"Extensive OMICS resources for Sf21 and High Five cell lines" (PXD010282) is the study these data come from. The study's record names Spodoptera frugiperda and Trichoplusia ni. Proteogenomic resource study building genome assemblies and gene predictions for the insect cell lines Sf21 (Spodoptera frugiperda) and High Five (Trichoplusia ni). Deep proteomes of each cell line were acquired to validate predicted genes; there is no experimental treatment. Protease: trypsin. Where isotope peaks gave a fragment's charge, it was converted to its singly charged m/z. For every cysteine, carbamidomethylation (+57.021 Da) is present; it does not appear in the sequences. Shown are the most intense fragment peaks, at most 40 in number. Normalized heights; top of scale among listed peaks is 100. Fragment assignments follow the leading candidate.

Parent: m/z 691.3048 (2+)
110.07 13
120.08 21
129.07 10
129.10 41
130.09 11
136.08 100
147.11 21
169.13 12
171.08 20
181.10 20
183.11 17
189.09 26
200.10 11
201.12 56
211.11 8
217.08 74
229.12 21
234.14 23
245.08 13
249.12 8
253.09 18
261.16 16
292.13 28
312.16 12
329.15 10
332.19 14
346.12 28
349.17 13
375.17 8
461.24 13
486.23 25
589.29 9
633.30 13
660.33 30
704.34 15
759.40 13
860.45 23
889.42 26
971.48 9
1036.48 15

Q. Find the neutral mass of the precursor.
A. From (m/z − 1.00728) × 2 we get 1380.595 Da.

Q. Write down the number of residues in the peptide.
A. Its length is 12 residues.

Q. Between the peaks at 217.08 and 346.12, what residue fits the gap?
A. Gap of 129.04 observed, consistent with residue mass 129.04 for glutamate (E).

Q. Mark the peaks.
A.
y1 +K	147.11
y2 +S	234.14
y3 +D	349.17
y4 +H	486.23
y5 +F	633.30
y6 +A	704.34
y8 +GQ	889.42
y9 +F	1036.48
b2 +TD	217.08
b3 +E	346.12
y1-H2O	129.10
y1-NH3	130.09
a2	189.09
imm(H)	110.07
imm(F)	120.08

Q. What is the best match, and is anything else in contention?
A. TDEFGQAFHDSK
Confidence: firm

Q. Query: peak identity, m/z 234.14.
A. At m/z 234.14 the ion is y2, which denotes the last 2 residues (SK), charge 1+.